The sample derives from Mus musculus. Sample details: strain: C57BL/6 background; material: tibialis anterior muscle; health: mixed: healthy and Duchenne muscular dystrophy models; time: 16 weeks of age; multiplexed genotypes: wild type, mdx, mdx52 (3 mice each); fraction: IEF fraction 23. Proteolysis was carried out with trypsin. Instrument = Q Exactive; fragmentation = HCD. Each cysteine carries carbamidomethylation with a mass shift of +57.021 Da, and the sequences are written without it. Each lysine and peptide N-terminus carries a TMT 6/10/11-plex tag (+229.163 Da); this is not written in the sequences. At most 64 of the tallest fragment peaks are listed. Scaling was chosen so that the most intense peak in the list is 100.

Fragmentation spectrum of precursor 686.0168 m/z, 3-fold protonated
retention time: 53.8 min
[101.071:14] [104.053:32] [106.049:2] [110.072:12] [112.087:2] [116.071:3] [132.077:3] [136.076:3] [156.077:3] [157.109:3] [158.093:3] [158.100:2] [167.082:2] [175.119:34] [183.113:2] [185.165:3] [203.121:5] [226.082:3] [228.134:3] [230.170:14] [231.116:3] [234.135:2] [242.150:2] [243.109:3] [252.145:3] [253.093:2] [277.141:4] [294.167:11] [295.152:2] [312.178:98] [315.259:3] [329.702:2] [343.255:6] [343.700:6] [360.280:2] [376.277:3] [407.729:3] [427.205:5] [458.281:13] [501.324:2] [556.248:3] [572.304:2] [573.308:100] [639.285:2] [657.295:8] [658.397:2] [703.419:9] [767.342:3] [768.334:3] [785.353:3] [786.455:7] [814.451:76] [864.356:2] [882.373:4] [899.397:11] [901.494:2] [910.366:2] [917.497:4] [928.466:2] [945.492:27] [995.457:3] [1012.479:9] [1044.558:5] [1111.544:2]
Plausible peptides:
1. IDDLQMVLNQTEDHR (0.99)
Mods: only the fixed ones | Molecular formula: C83[13C]4H143N24[15N]O30S | Calculated monoisotopic mass: 2055.0258 Da | Backbone bonds with an ion: 13 of 14 | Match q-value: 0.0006 | Residues the ladder does not order: L4-Q5
Labelled peaks: 101.071: immonium Q | 104.053: immonium M | 110.072: immonium H | 112.087: immonium R-NH3 | 157.109: y1-H2O+ | 158.093: y1-NH3+ | 175.119: y1+ | 203.121: int MV-CO | 228.134: int LN | 230.170: intact tag | 231.116: int MV | 242.150: int LQ | 243.109: int NQ | 253.093: int DH | 294.167: y2-H2O+ | 295.152: y2-NH3+ | 312.178: y2+ | 315.259: a1+ | 343.255: b1+ | 427.205: y3+ | 458.281: b2+ | 556.248: y4+ | 573.308: b3+ | 639.285: y5-H2O+ | 657.295: y5+ | 767.342: y6-H2O+ | 768.334: y6-NH3+ | 785.353: y6+ | 786.455: a5+ | 814.451: b5+ | 882.373: y7-NH3+ | 899.397: y7+ | 917.497: a6+ | 928.466: b6-NH3+ | 945.492: b6+ | 995.457: y8-NH3+ | 1012.479: y8+ | 1044.558: b7+ | 1111.544: y9+